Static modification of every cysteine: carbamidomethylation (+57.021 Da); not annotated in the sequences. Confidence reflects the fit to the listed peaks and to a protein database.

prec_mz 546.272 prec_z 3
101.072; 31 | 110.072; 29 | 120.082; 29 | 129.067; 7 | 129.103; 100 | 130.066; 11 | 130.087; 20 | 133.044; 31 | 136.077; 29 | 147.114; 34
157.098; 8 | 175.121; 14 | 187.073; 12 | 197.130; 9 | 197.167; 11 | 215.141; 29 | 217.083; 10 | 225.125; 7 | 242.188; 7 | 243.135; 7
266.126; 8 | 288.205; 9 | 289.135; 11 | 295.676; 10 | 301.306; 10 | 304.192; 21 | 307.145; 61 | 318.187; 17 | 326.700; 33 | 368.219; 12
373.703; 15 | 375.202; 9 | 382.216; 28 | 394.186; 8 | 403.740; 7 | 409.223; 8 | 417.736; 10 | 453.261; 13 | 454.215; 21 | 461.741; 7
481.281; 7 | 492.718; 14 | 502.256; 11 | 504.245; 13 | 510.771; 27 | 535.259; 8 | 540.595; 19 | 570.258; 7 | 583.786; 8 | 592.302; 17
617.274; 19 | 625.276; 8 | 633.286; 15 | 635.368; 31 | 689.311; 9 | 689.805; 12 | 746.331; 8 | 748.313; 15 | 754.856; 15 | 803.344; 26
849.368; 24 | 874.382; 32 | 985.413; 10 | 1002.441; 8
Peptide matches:
1) KLQQHQAGEYFCK - 99%
Modified residues: only the fixed ones | Intensity explained: 71% | Bond coverage: 10 of 12 | Protein: Cartilage intermediate layer protein 1 (CILP, O75339) | Location: 365-377 | Organism: Homo sapiens
Assigned peaks: imm Q = 101.072, imm H = 110.072, imm F = 120.082, int(AG) = 129.067, y1-H2O+ = 129.103, y1-NH3+ = 130.087, imm C(cam) = 133.044, imm Y = 136.077, y1+ = 147.114, int(GE) = 187.073, b2+ = 242.188, int(QH) = 266.126, y2-H2O+ = 289.135, y2+ = 307.145, b5++ = 318.187, b6-NH3++ = 373.703, b6++ = 382.216, int(QQH) = 394.186, b7-NH3++ = 409.223, b7++ = 417.736, y3+ = 454.215, b4-NH3+ = 481.281, y8-H2O++ = 492.718, b9-NH3++ = 502.256, b9++ = 510.771, precursor-NH3+++ = 540.595, y9++ = 570.258, b10-NH3++ = 583.786, b10++ = 592.302, y4+ = 617.274, y10-H2O++ = 625.276, b5+ = 635.368, y11-H2O++ = 689.311, y11-NH3++ = 689.805, y12++ = 754.856, y6+ = 803.344, y7+ = 874.382, y8-NH3+ = 985.413, y8+ = 1002.441

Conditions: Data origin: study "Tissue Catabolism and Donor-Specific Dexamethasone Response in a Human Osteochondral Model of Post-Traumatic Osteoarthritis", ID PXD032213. The sample comes from Homo sapiens. Sample details: material: explant culture medium; clinical group: normal (Collins grade 0-1); treatment: mechanical injury + TNF-alpha/IL-6/sIL-6R; dose: 60% strain impact; 25 ng/mL TNF-alpha + 50 ng/mL IL-6 + 250 ng/mL sIL-6R; time: pooled medium days 3-21; medium: low-glucose phenol red-free DMEM. Protease: trypsin. Instrument: Q Exactive HF-X; fragmentation: HCD.